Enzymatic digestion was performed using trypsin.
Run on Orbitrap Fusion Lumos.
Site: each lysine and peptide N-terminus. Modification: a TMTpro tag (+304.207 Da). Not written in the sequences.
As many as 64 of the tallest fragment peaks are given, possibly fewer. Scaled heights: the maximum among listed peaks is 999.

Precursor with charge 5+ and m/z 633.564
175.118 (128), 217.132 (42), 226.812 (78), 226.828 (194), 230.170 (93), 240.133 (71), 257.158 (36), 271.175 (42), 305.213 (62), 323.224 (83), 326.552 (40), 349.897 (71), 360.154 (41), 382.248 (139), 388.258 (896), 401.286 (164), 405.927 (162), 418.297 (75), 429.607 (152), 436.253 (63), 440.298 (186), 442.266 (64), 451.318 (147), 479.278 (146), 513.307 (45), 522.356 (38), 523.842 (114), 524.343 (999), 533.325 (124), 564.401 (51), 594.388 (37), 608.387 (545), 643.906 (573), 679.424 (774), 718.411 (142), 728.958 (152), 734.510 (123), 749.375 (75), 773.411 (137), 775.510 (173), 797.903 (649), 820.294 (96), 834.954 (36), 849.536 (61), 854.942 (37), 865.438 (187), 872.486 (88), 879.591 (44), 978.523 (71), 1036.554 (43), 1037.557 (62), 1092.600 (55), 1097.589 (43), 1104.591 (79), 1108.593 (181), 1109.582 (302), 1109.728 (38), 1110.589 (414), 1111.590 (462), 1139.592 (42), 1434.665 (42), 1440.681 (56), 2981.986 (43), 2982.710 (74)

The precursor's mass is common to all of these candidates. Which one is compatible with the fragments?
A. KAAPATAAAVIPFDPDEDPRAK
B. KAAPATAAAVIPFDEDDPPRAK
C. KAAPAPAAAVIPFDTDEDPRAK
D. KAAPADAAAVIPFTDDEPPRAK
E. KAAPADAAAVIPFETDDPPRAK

C fits best. The number of matched b and y ions is 8 for A, 8 for B, 13 for C, 8 for D and 8 for E.

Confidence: 99%
Peaks accounted for: b(5)^2+ at 524.343; y(4)^2+ at 388.258; b(9)^2+ at 679.424; y(11)^2+ at 797.903; b(8)^2+ at 643.906; b(7)^2+ at 608.387; b(3)^2+ at 440.298; y(4) at 775.510; b(10)^2+ at 728.958; y(1) at 451.318; y(10)^2+ at 749.375; internal AAP at 240.133; intact tag at 305.213; b(3) at 879.591; internal PFD at 360.154; y(2) at 522.356